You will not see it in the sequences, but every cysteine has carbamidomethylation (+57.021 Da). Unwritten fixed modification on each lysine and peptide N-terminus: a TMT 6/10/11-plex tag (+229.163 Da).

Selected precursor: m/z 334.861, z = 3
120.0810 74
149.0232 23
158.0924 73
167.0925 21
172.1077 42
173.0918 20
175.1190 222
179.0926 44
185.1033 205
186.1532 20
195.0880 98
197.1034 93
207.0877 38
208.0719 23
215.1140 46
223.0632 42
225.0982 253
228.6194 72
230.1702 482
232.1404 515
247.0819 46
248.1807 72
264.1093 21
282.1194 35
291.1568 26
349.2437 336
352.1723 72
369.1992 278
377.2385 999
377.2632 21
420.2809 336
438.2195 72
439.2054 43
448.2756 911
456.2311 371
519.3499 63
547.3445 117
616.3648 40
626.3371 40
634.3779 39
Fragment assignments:
- 175.12: y_1
- 232.14: y_2
- 369.20: y_3
- 185.10: y_3²⁺
- 456.23: y_4
- 228.62: y_4²⁺
- 626.34: y_6
- 377.24: b_1
- 448.28: b_2
- 547.34: b_3
- 634.38: b_4
- 158.09: y_1-NH3
- 215.11: y_2-NH3
- 352.17: y_3-NH3
- 438.22: y_4-H2O
- 439.21: y_4-NH3
- 616.36: b_4-H2O
- 349.24: a_1
- 420.28: a_2
- 519.35: a_3
- 167.09: internal HG-CO
- 195.09: internal HG
- 197.10: internal SH-CO
- 207.09: internal SH-H2O
- 225.10: internal SH
- 264.11: internal SHG-H2O
- 282.12: internal SHG
- 120.08: imm(F)
- 230.17: cleaved tag
Ranked matches: {"FAVSHGR": "99%"}
Formula: C42[13C]4H72N13[15N]O11
Theoretical neutral mass: 1001.5610 Da
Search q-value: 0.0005
Protein match: Fibronectin (FN1, P02751)
Residues: 978-984
Protein's organism: Homo sapiens
Termini: one end was not made by the enzyme

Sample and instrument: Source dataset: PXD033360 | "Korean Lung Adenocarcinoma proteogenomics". The sample was obtained from Homo sapiens. Experimental condition: material: lung tissue; clinical group: never-smoker lung adenocarcinoma without EGFR or ALK alteration; extract: tryptic peptides, high-pH reversed-phase fraction, global proteome; fraction: 9. Protease for the digest: trypsin. Instrument: Q Exactive; fragmentation: HCD.